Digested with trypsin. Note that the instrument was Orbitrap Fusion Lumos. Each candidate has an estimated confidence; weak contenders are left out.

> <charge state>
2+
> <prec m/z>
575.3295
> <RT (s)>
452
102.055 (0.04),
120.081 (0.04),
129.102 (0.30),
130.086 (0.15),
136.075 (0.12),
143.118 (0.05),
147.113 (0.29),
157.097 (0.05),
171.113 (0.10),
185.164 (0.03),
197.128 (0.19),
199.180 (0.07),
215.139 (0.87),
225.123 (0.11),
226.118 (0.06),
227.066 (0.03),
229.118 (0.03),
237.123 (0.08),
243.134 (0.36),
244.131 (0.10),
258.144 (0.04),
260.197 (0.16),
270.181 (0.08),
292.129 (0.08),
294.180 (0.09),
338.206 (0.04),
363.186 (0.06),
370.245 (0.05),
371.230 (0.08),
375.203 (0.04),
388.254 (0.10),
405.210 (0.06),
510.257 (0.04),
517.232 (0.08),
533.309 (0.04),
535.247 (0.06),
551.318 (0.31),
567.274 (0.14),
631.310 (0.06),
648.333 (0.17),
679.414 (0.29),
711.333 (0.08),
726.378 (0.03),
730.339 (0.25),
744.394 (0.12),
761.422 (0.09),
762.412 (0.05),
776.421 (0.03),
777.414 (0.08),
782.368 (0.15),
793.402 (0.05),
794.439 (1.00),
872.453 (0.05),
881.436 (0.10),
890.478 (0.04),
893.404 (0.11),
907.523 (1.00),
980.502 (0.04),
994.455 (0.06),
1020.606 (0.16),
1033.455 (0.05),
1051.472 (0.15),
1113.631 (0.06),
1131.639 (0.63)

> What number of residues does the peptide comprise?
Number of residues: 9.

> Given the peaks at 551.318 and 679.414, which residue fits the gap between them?
A difference of 128.096 is observed; it matches lysine (K), residue mass 128.095.

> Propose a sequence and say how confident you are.
ELIDKYQLK, probability 99%

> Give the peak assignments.
a1 at 102.055; y1-H2O at 129.102; y1-NH3 at 130.086; immonium Y at 136.075; y1 at 147.113; a2 at 215.139; b2-H2O at 225.123; internal ID at 229.118; b2 at 243.134; internal DK at 244.131; y2 at 260.197; internal YQ at 292.129; b3-H2O at 338.206; y3-H2O at 370.245; y3-NH3 at 371.230; y3 at 388.254; internal YQL at 405.210; y4-H2O at 533.309; internal DKYQ at 535.247; y4 at 551.318; y5 at 679.414; b6-H2O at 744.394; y6-H2O at 776.421; y6-NH3 at 777.414; y6 at 794.439; b7-H2O at 872.453; y7 at 907.523; y8 at 1020.606

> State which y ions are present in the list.
y1, y2, y3, y4, y5, y6, y7 and y8.

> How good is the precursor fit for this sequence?
Error in ppm: +0.3 (calculated m/z 575.3293).